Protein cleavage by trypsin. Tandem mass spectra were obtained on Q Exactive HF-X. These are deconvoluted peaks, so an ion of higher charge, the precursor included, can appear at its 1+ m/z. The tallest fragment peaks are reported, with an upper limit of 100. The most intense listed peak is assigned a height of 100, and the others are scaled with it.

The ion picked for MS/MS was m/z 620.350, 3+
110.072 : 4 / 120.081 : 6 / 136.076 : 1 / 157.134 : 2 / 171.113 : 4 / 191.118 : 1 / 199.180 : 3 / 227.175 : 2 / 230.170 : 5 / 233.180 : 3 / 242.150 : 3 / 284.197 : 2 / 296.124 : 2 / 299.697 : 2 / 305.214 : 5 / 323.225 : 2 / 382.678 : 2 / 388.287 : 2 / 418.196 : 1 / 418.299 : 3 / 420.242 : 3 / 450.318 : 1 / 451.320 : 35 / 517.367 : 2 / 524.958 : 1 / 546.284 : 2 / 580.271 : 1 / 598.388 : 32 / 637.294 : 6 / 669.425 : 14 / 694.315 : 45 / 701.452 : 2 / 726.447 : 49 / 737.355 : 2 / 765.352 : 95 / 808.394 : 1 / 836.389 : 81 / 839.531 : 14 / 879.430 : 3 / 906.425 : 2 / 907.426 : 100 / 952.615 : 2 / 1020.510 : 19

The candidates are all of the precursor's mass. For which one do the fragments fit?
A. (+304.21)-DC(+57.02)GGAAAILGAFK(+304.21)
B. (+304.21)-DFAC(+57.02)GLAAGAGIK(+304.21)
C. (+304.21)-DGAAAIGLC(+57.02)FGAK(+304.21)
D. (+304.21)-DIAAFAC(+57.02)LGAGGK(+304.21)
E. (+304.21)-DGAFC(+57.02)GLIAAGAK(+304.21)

Selected: A, (+304.21)-DC(+57.02)GGAAAILGAFK(+304.21). The b and y ion matches total 15 for A, 2 for B, 3 for C, 2 for D and 2 for E.

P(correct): 99%
Marked peaks:
- 451.320: y1
- 598.388: y2
- 299.697: y2++
- 669.425: y3
- 726.447: y4
- 839.531: y5
- 952.615: y6
- 420.242: b1
- 580.271: b2
- 637.294: b3
- 694.315: b4
- 765.352: b5
- 836.389: b6
- 907.426: b7
- 1020.510: b8
- 737.355: a5
- 808.394: a6
- 879.430: a7
- 171.113: LG internal
- 199.180: IL-CO internal
- 227.175: IL internal
- 242.150: LGA internal
- 284.197: ILG internal
- 120.081: imm(F)
- 305.214: whole tag